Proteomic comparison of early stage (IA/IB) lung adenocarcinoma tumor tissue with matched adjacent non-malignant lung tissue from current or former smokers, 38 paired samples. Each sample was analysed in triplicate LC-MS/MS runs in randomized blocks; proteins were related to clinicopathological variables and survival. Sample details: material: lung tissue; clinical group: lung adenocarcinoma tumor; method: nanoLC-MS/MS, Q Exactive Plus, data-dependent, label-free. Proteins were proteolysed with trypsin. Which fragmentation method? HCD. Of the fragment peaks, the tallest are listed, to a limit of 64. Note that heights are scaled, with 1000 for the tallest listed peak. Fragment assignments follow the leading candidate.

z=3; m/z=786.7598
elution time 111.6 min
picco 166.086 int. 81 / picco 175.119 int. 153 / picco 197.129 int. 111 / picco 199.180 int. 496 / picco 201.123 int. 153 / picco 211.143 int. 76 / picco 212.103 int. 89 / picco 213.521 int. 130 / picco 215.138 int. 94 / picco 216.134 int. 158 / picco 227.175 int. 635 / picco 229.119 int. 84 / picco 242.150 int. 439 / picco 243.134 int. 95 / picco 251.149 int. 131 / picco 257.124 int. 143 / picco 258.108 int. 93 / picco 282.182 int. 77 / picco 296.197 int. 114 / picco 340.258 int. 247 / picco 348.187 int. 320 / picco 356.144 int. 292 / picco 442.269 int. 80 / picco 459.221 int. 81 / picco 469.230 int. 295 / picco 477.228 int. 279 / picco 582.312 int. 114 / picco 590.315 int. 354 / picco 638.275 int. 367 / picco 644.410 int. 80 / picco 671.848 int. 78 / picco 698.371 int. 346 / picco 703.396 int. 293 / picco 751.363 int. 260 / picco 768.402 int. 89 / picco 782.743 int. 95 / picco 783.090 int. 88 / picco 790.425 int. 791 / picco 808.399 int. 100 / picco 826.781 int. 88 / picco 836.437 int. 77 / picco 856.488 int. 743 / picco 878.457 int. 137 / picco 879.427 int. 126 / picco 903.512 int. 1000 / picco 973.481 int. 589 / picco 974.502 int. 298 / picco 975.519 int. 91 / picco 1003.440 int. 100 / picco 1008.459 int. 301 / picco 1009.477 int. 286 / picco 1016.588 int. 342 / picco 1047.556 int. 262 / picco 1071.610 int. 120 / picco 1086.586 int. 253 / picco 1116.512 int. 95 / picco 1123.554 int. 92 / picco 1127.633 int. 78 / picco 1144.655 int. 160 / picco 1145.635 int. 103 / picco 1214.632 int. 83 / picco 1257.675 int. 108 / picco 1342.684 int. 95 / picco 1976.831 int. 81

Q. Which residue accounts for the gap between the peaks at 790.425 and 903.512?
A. The match is leucine or isoleucine (L/I): gap 113.087, residue mass 113.084.

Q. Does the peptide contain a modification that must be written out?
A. Yes, it is modified: deamidation on N7.

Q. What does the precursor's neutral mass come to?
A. Taking the proton mass 1.00728 off the m/z and then multiplying by 3 gives 2357.258 Da.

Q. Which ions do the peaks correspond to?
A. y3 at 348.187 | y4 at 477.228 | y5 at 590.315 | y6 at 703.396 | y7 at 790.425 | y8 at 903.512 | y9 at 1016.588 | y10 at 1144.655 | y18++ at 974.502 | b2 at 227.175 | b3 at 340.258 | b10 at 973.481 | b12 at 1214.632 | b13 at 1342.684 | y3-NH3++ at 166.086 | y4-H2O at 459.221 | y10-NH3 at 1127.633 | a2 at 199.180 | int. LS at 201.123 | int. LE-CO at 215.138 | int. DL at 229.119 | int. LQ at 242.150 | int. LE at 243.134 | int. QQ at 257.124

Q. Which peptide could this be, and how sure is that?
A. LLIAGTN(+0.98)SSDLQQILSLLESNK
How sure: 0.95

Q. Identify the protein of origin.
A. Amino acid transporter heavy chain SLC3A2 (SLC3A2, P08195), residues 375 to 396.